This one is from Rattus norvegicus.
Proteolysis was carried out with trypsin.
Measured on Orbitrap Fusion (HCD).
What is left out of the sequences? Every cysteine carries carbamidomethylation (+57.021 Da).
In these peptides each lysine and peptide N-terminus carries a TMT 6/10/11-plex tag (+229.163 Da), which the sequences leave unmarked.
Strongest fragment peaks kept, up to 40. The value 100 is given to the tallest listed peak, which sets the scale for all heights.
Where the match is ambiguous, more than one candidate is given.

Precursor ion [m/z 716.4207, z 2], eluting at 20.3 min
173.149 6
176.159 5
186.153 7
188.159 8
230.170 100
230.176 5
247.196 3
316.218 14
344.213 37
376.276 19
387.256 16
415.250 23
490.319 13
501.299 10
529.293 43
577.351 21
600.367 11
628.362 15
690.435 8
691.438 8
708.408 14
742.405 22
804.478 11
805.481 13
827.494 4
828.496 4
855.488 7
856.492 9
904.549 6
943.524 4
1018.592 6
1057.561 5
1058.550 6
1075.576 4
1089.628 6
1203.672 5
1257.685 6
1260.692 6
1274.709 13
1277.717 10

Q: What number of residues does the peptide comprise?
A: 9 residues long.

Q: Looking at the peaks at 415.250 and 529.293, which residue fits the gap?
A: Gap: 114.043 | Match: asparagine (N) | Residue mass: 114.043

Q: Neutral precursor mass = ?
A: That works out to 1430.827 Da: (m/z − 1.00728) × 2.

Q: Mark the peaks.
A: 230.170: tag ion, 316.218: a1, 344.213: b1, 376.276: y1, 387.256: a2, 415.250: b2, 490.319: y2, 501.299: a3, 529.293: b3, 577.351: y3, 600.367: a4, 628.362: b4, 690.435: y4, 742.405: b5, 804.478: y5, 827.494: a6, 855.488: b6

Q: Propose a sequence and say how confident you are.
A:
  NANVNLSNK [99%]

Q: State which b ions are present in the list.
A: b1, b2, b3, b4, b5 and b6.

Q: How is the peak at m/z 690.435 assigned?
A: The peak at m/z 690.435 is assigned to y4, which represents the last 4 residues (LSNK), charge 1+.

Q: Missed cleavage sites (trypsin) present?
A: No missed cleavages.

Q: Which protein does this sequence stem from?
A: Ankyrin-3 (Ank3, O70511), residues 695 to 703 (not unique: other genes encoding it, 1).